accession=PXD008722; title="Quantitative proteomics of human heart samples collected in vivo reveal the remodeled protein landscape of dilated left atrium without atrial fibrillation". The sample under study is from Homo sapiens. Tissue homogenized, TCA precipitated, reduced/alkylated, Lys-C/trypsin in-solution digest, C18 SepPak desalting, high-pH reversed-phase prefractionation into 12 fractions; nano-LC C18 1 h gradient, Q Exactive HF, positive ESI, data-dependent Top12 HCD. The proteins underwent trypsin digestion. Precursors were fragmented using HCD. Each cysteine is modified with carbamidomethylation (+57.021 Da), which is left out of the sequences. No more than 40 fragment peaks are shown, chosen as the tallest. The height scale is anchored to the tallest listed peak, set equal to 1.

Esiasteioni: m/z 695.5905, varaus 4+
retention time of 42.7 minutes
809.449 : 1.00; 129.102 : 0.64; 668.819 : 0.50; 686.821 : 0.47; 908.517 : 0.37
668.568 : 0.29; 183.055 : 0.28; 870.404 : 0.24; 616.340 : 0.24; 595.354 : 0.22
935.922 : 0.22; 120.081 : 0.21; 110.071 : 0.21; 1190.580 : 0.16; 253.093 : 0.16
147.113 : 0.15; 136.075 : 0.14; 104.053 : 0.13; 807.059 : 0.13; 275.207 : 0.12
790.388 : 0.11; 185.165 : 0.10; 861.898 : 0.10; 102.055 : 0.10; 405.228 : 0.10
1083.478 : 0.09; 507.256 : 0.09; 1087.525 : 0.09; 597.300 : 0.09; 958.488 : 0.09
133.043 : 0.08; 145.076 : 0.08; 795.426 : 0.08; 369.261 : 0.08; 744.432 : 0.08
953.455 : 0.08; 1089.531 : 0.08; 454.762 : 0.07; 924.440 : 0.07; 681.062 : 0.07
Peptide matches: {"LVRPEVDVMCTAFHDNEETFLKK via the M+1 peak": 0.35}
Observed mass: 2778.333 Da (M+1 peak)
Explained peaks:
102.055  imm(E)
104.053  imm(M)
110.071  imm(H)
120.081  imm(F)
129.102  y1-H2O
133.043  imm(C(cam))
147.113  y1
185.165  a2
253.093  int. HD
275.207  y2
369.261  b3
405.228  b7^2
454.762  b8^2
595.354  b5
790.388  y13^2
809.449  b7
861.898  y14-NH3^2
870.404  y14^2
908.517  b8
935.922  y15^2